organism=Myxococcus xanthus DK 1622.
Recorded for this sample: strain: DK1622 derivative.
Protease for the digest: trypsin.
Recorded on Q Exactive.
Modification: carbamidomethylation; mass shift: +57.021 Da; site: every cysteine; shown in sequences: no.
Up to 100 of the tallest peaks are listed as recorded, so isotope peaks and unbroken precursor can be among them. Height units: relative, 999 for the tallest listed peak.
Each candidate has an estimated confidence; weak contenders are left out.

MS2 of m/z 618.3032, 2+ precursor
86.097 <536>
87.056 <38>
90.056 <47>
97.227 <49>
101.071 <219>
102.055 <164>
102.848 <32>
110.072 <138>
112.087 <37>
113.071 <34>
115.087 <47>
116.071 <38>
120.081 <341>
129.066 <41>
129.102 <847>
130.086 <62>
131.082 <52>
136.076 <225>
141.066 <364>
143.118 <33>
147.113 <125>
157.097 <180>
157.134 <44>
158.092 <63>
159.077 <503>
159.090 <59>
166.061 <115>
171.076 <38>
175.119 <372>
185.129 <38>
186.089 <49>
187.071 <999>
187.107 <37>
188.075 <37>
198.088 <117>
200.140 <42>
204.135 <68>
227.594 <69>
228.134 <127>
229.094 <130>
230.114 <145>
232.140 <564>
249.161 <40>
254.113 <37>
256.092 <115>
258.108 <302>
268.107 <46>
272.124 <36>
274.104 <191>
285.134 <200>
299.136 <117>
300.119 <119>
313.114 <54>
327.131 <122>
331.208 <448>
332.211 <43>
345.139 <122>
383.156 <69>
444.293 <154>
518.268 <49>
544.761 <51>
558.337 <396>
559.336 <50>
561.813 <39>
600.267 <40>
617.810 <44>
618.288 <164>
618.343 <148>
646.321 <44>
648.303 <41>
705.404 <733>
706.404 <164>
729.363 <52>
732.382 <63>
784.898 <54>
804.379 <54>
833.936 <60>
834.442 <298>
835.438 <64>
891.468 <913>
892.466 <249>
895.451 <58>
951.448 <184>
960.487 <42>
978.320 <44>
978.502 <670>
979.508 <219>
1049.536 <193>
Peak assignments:
* 175.119 = y1 +R
* 232.140 = y2 +G
* 331.208 = y3 +V
* 444.293 = y4 +I
* 558.337 = y5 +N
* 705.404 = y6 +F
* 834.442 = y7 +E
* 891.468 = y8 +G
* 978.502 = y9 +S
* 1049.536 = y10 +A
* 187.071 = b2 +AD
* 258.108 = b3 +A
* 345.139 = b4 +S
* 158.092 = y1-17
* 960.487 = y9-18
* 327.131 = b4-18
* 159.077 = a2
* 230.114 = a3
* 129.102 = internal-VG-28
* 157.097 = internal-VG
* 200.140 = internal-NI-28
* 228.134 = internal-NI
* 256.092 = internal-DAS-18
* 274.104 = internal-DAS
* 86.097 = immonium L/I
* 87.056 = immonium N
* 102.055 = immonium E
* 112.087 = immonium R-17
* 120.081 = immonium F
* 188.075 = b2 isotope
* 332.211 = y3 isotope
* 559.336 = y5 isotope
* 706.404 = y6 isotope
* 835.438 = y7 isotope
* 892.466 = y8 isotope
* 979.508 = y9 isotope
Possible sequences: {"ADASGEFNIVGR": "99%"}
Explained intensity: 72%
Bond coverage: 10 of 11
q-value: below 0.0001
Organism: Myxococcus xanthus
Measured neutral mass: 1234.592 Da
Order taken from the database: A1-D2